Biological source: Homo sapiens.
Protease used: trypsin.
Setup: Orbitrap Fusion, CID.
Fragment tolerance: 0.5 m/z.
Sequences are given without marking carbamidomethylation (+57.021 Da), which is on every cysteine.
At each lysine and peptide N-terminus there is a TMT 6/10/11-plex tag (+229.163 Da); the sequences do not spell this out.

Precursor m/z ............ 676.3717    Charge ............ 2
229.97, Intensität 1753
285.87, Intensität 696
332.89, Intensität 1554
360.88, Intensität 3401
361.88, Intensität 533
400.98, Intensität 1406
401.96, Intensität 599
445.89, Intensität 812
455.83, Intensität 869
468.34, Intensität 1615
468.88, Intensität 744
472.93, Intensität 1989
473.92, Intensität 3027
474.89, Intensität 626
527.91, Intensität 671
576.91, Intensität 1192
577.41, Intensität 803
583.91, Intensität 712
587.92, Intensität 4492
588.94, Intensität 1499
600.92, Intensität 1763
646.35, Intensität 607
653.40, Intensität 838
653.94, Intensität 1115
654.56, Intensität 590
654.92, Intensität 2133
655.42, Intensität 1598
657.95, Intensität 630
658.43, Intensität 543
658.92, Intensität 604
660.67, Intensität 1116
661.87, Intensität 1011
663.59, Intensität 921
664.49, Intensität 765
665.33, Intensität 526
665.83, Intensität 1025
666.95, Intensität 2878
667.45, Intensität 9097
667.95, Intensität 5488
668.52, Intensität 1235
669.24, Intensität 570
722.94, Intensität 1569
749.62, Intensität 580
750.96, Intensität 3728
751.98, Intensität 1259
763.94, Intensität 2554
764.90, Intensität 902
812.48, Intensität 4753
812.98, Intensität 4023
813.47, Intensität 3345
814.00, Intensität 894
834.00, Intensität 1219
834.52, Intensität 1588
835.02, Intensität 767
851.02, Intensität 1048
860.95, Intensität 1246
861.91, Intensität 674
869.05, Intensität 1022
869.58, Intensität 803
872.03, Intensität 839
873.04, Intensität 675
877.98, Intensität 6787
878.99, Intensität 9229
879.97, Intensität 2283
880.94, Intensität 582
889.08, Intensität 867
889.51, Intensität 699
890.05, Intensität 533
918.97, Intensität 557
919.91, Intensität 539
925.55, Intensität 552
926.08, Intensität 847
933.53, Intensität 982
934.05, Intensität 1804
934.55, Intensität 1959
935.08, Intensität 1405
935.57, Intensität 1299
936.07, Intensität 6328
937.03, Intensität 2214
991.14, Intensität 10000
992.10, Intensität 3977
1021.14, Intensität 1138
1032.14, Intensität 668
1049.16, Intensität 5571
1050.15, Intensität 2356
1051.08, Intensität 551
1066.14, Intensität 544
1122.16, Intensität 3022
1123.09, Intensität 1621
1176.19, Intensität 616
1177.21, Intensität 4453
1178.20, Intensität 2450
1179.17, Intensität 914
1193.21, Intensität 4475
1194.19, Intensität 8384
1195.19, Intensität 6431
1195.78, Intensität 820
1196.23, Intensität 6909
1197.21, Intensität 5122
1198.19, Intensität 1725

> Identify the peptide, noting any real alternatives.
MLNYQGLQR
Conf.: 98%
Runners-up: none in contention

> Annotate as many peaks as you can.
285.87	y2-17
332.89	a1
360.88	b1
361.88	b1 iso1
445.89	a2
455.83	b2-18 or y4-17
472.93	y4
473.92	b2
474.89	b2 iso1
583.91	y5-17
587.92	b3
588.94	b3 iso1
600.92	y5
667.45	p-18^2
667.95	p-17^2
750.96	b4
751.98	b4 iso1
763.94	y6
764.90	y6 iso1
877.98	y7
878.99	b5
879.97	b5 iso1
936.07	b6
937.03	b6 iso1
991.14	y8
992.10	y8 iso1
1032.14	b7-17
1049.16	b7
1050.15	b7 iso1
1177.21	b8
1178.20	b8 iso1

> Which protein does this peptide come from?
Galactocerebrosidase (GALC, P54803), residues 212 to 220.

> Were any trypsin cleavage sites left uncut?
No.

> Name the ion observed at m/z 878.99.
m/z 878.99 is labelled b5, which refers to the first 5 residues (MLNYQ), charge 1+.

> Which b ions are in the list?
b1, b2, b3, b4, b5, b6, b7 and b8.